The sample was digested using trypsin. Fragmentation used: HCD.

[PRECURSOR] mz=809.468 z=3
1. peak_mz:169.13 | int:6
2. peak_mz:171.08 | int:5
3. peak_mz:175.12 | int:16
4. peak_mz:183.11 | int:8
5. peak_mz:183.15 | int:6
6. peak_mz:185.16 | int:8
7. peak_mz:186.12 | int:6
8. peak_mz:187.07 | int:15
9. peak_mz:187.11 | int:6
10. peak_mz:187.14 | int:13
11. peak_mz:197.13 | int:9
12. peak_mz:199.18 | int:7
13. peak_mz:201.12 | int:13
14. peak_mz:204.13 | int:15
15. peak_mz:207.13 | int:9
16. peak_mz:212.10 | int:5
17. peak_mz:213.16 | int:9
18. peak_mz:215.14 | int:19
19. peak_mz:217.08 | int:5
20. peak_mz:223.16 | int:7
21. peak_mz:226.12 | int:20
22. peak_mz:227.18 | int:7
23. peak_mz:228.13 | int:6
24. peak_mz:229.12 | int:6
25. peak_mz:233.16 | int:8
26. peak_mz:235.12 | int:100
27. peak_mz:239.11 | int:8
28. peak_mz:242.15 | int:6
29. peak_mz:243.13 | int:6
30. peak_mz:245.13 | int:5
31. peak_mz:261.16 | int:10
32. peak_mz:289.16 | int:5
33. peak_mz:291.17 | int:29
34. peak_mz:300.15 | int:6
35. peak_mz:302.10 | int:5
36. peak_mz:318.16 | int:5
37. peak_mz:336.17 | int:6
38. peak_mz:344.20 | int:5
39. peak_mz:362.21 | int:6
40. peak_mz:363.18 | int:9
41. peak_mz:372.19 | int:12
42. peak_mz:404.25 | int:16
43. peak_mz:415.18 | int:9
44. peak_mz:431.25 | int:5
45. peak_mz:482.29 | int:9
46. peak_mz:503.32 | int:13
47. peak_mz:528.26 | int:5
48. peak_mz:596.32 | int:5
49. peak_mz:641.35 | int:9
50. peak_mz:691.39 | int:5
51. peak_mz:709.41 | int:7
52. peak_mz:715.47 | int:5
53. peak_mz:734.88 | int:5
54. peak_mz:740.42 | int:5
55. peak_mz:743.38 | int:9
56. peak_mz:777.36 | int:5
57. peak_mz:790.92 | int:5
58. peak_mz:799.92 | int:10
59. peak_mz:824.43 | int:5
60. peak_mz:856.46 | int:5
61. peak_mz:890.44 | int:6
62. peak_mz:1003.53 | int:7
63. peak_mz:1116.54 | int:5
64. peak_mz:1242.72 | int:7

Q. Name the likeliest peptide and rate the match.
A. PHTIFLPQHIDADLILVVLSGK
Reliability: near certain, 99%
Other contenders: none close

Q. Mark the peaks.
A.
int LS-H2O: 183.11
int LV-CO: 185.16
y2-H2O: 186.12
int DA: 187.07
y2-NH3: 187.11
int TI-CO: 187.14
int TI-H2O: 197.13
int LI-CO: 199.18
int LS: 201.12
y2: 204.13
a2: 207.13
int LV: 213.16
int TI: 215.14
int PQ: 226.12
int LI: 227.18
int ID: 229.12
int IF-CO: 233.16
b2: 235.12
int HT: 239.11
int IF: 261.16
y3: 291.17
int IDA: 300.15
int DAD: 302.10
b3-H2O: 318.16
b3: 336.17
int PQH: 363.18
y4: 404.25
int IDAD: 415.18
y5: 503.32
b5: 596.32
b6-H2O: 691.39
y7: 715.47
b13++: 743.38
b14-H2O++: 790.92
b14++: 799.92
b15++: 856.46
y12: 1242.72

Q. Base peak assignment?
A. The ion at m/z 235.12 is b2, corresponding to the first 2 residues (PH), charge 1+.

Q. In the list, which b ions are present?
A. b2, b3, b5, b13, b14 and b15.

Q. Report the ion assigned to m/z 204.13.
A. m/z 204.13 is labelled y2, which refers to the last 2 residues (GK), charge 1+.